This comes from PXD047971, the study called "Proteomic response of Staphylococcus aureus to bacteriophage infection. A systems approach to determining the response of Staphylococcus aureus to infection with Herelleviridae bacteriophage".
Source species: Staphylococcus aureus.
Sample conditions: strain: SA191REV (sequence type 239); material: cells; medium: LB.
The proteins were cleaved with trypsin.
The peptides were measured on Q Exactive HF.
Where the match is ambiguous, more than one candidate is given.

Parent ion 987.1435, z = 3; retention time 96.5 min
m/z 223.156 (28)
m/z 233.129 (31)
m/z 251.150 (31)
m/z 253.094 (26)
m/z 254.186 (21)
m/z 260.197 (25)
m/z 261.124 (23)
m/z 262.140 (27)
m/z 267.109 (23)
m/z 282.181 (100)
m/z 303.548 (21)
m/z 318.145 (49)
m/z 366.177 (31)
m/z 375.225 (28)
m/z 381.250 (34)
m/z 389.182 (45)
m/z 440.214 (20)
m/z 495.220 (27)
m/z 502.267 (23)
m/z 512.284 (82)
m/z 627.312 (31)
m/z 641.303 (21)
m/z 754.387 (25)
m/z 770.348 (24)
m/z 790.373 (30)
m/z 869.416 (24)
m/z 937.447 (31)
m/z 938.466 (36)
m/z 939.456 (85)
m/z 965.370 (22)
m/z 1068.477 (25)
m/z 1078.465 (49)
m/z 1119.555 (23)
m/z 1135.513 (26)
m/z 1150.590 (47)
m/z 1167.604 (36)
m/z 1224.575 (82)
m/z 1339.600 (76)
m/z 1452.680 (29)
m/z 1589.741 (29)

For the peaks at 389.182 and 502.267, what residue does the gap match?
Here the gap is 113.085, a match for leucine or isoleucine (L/I) with its residue mass of 113.084.

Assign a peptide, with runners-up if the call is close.
GYPAIVFQHEIDHLN[Deamidated]GVMFYDHIDK, 0.99

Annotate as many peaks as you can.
{"y2": 262.14, "y3": 375.23, "y4": 512.28, "y5": 627.31, "y6": 790.37, "y7": 937.45, "y8": 1068.48, "y10": 1224.58, "y11": 1339.60, "y12": 1452.68, "y13": 1589.74, "b3": 318.15, "b4": 389.18, "b5": 502.27, "internal-HL-CO": 223.16, "internal-YP-CO": 233.13, "internal-HL": 251.15, "internal-DH": 253.09, "internal-YP": 261.12, "internal-HE": 267.11, "internal-PAI": 282.18, "internal-IDH": 366.18, "internal-PAIV": 381.25, "internal-HEID": 495.22}